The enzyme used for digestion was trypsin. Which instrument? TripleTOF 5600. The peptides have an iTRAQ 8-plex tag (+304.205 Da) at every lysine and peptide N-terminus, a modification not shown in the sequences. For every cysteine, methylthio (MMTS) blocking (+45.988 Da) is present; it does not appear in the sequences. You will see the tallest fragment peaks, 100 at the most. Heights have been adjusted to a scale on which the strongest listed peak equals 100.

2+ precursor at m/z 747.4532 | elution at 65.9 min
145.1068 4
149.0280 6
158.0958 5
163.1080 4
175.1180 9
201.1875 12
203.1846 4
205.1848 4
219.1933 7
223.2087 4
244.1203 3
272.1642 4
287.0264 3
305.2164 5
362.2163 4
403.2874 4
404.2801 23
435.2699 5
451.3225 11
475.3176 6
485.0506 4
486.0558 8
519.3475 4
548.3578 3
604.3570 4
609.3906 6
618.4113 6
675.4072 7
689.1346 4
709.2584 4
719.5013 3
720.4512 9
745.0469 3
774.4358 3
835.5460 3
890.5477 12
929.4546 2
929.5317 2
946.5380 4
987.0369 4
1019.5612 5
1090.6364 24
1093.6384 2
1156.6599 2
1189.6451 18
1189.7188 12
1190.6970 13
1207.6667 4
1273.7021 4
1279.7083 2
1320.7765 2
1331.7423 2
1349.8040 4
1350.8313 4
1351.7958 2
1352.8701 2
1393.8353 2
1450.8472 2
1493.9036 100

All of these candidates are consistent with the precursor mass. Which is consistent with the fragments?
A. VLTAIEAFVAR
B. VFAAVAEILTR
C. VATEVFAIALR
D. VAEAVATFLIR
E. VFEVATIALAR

Candidate D. Matches among the b and y ions: 4 for A, 3 for B, 4 for C, 11 for D and 3 for E.

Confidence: very high, 99%
Ions assigned: 175.12 (y1+) | 548.36 (y4+) | 720.45 (y6+) | 890.55 (y8+) | 1090.64 (y10+) | 404.28 (b1+) | 475.32 (b2+) | 604.36 (b3+) | 675.41 (b4+) | 946.54 (b7+) | 1093.64 (b8+) | 1493.90 (parent+)